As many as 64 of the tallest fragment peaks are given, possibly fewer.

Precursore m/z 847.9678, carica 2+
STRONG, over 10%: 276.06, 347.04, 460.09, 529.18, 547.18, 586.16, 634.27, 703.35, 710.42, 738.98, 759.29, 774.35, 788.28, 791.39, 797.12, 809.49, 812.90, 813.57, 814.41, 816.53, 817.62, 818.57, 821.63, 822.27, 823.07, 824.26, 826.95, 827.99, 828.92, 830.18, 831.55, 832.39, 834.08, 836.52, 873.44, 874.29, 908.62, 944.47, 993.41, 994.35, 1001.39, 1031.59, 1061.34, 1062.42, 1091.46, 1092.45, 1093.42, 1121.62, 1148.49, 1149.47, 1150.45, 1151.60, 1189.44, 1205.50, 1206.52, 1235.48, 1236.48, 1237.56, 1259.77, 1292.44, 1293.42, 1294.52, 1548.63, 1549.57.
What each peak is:
y5: 634.27
y8 +FNV: 994.35
y9 +P: 1091.46
y10 +G: 1148.49
y11 +S: 1235.48
y13++ +AI: 710.42
b2 +[+57.0215]-AF: 276.06
b3 +A: 347.04
b4 +I: 460.09
b5 +S: 547.18
b10: 1061.34
b11 +Q: 1189.44
b14 +FLV: 1548.63
b5-H2O: 529.18
b6-H2O: 586.16
y9 isotope: 1092.45
y10 isotope: 1149.47
y11 isotope: 1236.48
b14 isotope: 1549.57
Shortlist:
1. [+57.0215]-AFAISGPFNVQFLVK | 0.60

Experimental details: The sample: material: liver. Peptides were produced with trypsin as the protease. The spectra were recorded with CID fragmentation. Fragments were measured at unit resolution, so match them within 0.5 m/z.